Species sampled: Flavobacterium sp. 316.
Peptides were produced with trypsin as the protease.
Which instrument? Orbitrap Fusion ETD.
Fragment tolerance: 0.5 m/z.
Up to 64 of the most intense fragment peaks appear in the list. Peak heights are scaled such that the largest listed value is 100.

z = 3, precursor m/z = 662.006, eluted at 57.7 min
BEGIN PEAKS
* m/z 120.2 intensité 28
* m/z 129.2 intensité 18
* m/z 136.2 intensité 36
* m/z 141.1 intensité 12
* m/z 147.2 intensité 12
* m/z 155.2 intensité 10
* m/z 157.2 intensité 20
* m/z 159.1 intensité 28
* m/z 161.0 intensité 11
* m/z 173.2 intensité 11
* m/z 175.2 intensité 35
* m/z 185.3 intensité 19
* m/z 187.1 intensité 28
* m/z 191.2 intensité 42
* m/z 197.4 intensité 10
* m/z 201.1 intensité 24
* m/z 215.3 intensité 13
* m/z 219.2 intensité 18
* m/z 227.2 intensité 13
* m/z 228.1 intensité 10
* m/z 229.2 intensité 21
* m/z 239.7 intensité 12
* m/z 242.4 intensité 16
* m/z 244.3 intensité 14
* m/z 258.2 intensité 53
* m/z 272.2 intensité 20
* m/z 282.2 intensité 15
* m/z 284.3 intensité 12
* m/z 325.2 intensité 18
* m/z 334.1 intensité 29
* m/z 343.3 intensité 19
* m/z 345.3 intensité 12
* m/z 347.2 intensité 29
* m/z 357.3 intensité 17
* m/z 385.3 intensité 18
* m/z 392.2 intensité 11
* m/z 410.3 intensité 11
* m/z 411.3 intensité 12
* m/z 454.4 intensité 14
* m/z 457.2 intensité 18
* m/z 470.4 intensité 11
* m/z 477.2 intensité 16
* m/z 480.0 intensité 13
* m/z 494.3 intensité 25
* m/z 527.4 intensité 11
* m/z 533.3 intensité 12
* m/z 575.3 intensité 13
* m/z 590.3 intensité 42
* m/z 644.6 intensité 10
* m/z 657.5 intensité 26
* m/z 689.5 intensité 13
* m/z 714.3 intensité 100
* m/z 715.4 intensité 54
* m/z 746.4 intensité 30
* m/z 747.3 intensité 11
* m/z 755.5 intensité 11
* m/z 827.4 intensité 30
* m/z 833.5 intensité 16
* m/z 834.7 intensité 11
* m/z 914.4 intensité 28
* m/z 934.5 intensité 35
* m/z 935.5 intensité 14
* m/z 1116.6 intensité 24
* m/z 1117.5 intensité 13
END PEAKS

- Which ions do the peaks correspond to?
  imm. F	120.2
imm. Y	136.2
a2	159.1
y1	175.2
b2	187.1
b3	258.2
y2-H2O	272.2
y3	347.2
y4-NH3	477.2
y4	494.3
b6	527.4
y5	657.5
y6	714.3
y6 iso1	715.4
b8	755.5
y7	827.4
y8	914.4
y10	1116.6
y10 iso1	1117.5

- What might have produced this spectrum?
  ADALGVDIITTSLGYFGDR, 0.99

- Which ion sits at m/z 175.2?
  The peak at m/z 175.2 is the ion y1, which here means the last residue (R), charge 1+.

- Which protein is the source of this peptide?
  Por secretion system C-terminal sorting domain-containing protein (SAMN02927916_1523, A0ABY0LIW0, Flavobacterium anhuiense), residues 268 to 286 (not unique: other genes encoding it, 1).

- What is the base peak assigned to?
  The ion observed at m/z 714.3 is y6. It represents the last 6 residues (GYFGDR), charge 1+.

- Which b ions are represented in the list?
  b2, b3, b6 and b8.